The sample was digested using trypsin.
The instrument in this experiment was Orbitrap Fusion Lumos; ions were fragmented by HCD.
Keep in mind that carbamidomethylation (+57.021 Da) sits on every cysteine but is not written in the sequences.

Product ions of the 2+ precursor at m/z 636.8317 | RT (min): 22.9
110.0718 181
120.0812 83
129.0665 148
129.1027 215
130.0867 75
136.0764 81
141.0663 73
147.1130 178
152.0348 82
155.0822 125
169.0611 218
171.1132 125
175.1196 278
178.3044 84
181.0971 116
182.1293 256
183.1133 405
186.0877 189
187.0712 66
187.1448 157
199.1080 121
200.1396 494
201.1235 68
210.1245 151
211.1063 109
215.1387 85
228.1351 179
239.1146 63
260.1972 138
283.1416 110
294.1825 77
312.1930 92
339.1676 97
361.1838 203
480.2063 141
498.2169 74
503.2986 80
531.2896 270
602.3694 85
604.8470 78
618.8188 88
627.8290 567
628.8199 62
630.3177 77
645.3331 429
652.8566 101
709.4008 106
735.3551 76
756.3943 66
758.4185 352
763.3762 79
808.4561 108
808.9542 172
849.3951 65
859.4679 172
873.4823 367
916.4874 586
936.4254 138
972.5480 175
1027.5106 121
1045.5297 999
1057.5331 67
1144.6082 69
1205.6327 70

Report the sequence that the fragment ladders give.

Converting the precursor at m/z 636.8317 (2+) to neutral mass gives 1271.649 Da.

y ladder as read from the C-terminus, with water plus a proton (19.018) as the base:
y1 175.1196: +156.1018 = R
y? 361.1838: +186.0642 = possibly W, or A + D, or E + G
y? 531.2896: +170.1058 = possibly A + V, or G + L/I
y? 645.3331: +114.0435 = N
y? 758.4185: +113.0854 = L/I
y? 859.4679: +101.0494 = T
y? 916.4874: +57.0195 = G
y? 1045.5297: +129.0423 = E
y? 1144.6082: +99.0785 = V
What is left from the last y ion to MH+: 128.05 = Q

Combined: QVEGTLN{170.1058}{186.0642}R. These steps give only the mass of each gap. Any L could be I.

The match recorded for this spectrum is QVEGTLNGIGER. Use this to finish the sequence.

The gap of 170.1058 is GI, calculated 170.106.
The gap of 186.0642 is GE, calculated 186.064.
Peptide mass: 1271.647 Da (calculated).

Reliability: 99%
What each peak is:
EG-H2O internal 169.0611
GI internal 171.1132
y1 175.1196
EG internal 187.0712
TL-CO internal 187.1448
a2 200.1396
b2-H2O 210.1245
b2-NH3 211.1063
TL internal 215.1387
b2 228.1351
b3-H2O 339.1676
y3 361.1838
b5-NH3 498.2169
y5 531.2896
parent-H2O++ 627.8290
y6 645.3331
y7 758.4185
y8 859.4679
y9 916.4874
y10-H2O 1027.5106
y10 1045.5297
y11 1144.6082